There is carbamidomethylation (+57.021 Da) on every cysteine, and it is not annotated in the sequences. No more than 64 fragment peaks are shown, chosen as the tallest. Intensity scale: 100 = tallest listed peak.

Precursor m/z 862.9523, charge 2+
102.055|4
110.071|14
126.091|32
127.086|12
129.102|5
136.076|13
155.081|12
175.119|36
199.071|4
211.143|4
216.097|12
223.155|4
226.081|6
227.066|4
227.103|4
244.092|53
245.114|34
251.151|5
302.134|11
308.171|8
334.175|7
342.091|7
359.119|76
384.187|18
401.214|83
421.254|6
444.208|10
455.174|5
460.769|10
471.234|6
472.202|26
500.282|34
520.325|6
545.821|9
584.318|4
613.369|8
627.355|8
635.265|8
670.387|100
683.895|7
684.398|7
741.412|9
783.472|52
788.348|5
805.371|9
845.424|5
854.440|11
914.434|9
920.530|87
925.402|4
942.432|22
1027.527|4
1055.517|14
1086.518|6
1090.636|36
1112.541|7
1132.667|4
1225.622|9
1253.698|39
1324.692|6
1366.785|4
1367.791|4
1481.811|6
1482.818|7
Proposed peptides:
  NEDIYK[Acetyl]HIGIVPER, 0.99
Calculated mass: 1723.8893 Da
Precursor error: +0.4 ppm
Organism: Streptomyces coelicolor
Measured neutral mass: 1723.890 Da
Identified fragments: 175.119 -> y1; 401.214 -> y3; 500.282 -> y4; 613.369 -> y5; 670.387 -> y6; 783.472 -> y7; 920.530 -> y8; 460.769 -> y8²⁺; 1090.636 -> y9; 545.821 -> y9²⁺; 1253.698 -> y10; 627.355 -> y10²⁺; 1366.785 -> y11; 683.895 -> y11²⁺; 1481.811 -> y12; 741.412 -> y12²⁺; 244.092 -> b2; 359.119 -> b3; 472.202 -> b4; 635.265 -> b5; 805.371 -> b6; 942.432 -> b7; 1055.517 -> b8; 1112.541 -> b9; 1225.622 -> b10; 1324.692 -> b11; 384.187 -> y3-NH3; 226.081 -> b2-H2O; 227.066 -> b2-NH3; 342.091 -> b3-NH3; 455.174 -> b4-NH3; 788.348 -> b6-NH3; 925.402 -> b7-NH3; 216.097 -> a2; 444.208 -> a4; 914.434 -> a7; 854.440 -> precursor-NH3²⁺; 223.155 -> int. HI-CO; 227.103 -> int. PE; 251.151 -> int. HI; 308.171 -> int. K[Acetyl]H; 334.175 -> int. YK[Acetyl]; 421.254 -> int. K[Acetyl]HI; 471.234 -> int. YK[Acetyl]H; 584.318 -> int. IYK[Acetyl]H; 102.055 -> immonium E; 110.071 -> immonium H; 126.091 -> immonium K(ac)-NH3; 136.076 -> immonium Y; 684.398 -> y11²⁺ 13C; 1367.791 -> y11 13C; 1482.818 -> y12 13C

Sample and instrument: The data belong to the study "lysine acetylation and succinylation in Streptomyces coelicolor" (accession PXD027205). The sample was obtained from Streptomyces coelicolor. The study maps lysine acetylation and succinylation in Streptomyces coelicolor and tests how deleting the sirtuin-type deacylases CobB1 and CobB2 changes them. Wild type was profiled for the acetylome, and wild type, ∆SccobB1 and ∆SccobB2 were quantified in three biological replicates after antibody enrichment of acetylated or succinylated peptides. Conditions of this sample: strain: M145; material: mycelium cells; medium: TSB with 50 mM glucose; time: log phase, 2 days. The digest was prepared with trypsin. MS instrument: Q Exactive HF-X | fragmentation: HCD.